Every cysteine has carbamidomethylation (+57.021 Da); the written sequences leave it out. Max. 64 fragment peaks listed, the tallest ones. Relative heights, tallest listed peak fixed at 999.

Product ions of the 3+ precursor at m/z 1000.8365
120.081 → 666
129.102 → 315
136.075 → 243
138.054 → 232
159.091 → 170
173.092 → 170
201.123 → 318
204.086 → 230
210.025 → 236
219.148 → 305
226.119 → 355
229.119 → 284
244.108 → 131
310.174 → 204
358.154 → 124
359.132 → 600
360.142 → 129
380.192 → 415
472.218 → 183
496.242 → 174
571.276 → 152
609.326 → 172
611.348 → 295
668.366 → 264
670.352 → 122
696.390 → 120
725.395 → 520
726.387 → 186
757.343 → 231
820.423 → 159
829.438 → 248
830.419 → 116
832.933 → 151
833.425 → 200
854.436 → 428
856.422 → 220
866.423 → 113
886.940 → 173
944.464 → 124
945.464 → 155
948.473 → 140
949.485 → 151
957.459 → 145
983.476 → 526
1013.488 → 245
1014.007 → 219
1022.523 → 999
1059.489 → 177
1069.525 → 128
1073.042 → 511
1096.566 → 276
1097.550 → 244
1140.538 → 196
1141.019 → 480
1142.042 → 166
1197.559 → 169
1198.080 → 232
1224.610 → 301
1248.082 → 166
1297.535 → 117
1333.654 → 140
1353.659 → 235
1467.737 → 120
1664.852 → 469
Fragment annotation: y5 (611.348); y6 (668.366); y7 (725.395); y8 (854.436); y9 (983.476); y10 (1096.566); y11 (1224.610); y12 (1353.659); y15 (1664.852); y15 2+ (832.933); y19 2+ (1022.523); y20 2+ (1073.042); b2 (244.108); b3 (359.132); b4 (472.218); b7 (757.343); b8 (856.422); b9 (957.459); y19-NH3 2+ (1014.007); internal-VT (201.123); internal-PQ (226.119); internal-DL (229.119); internal-PGPQ (380.192); W immonium (159.091)
Likeliest peptide: GWDLVDAVTPGPQPTLEQLEEGGPRPLE 99%
Mods: none
Chemical formula: C133H206N34O45
Calculated monoisotopic mass: 2999.4876 Da
Intensity explained: 51%
Bond coverage: 15 of 27
Species: Homo sapiens
Neutral mass: 2999.488 Da

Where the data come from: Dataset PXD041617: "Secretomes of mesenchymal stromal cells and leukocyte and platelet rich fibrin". Taxonomy: Homo sapiens. Experimental condition: material: L-PRF conditioned medium; extract: conditioned medium, 3 kDa ultrafiltration. enzyme=trypsin. The peptide ions were fragmented by HCD; the mass spectrometer was LTQ Orbitrap Elite.